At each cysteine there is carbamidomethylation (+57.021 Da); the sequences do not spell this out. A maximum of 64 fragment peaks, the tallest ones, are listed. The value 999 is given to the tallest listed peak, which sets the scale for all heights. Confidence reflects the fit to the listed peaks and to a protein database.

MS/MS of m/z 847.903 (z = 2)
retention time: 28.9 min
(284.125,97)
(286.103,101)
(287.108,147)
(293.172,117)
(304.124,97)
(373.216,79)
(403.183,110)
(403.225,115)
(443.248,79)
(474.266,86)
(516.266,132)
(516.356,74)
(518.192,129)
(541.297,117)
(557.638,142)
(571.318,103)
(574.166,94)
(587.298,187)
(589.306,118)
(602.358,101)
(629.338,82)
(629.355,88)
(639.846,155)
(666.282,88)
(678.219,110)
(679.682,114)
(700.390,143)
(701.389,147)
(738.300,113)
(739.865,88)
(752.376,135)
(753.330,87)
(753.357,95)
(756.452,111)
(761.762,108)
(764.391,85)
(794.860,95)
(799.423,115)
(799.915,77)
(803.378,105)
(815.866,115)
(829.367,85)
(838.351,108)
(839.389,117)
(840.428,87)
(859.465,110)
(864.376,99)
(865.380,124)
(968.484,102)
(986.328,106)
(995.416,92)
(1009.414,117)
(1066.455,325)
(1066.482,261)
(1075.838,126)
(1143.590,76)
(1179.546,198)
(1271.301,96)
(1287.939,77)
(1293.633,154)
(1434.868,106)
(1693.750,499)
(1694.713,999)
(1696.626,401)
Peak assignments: 373.216: y3; 474.266: y4; 571.318: y5; 995.416: y8; 1066.455: y9; 1179.546: y10; 739.865: y13++; 403.183: b4; 516.266: b5; 629.355: b6; 700.390: b7; 968.484: y9-H3PO4; 286.103: b3-H2O; 839.389: prec-NH3++
What it could be:
* TDSVIIADQT[Phospho]PTPTR - 0.99
Mods: phosphorylation on T10; Chemical formula: C68H116N19O29P; Intensity explained: 20%; Cleavages seen: 8 of 14; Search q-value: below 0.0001; Source protein: Cyclic AMP-dependent transcription factor ATF-7 (ATF7, P17544); Position in protein: 42-56; Neutral mass: 1693.791 Da; Order taken from the database: T1-D2, S3-V4, D8-T10, P13-R15

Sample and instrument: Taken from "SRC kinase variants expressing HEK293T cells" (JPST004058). The sample was obtained from Homo sapiens. Sample conditions: strain: HEK293T; material: cell lysate; extract: TiO2 phosphopeptide enrichment. The digesting enzyme was trypsin.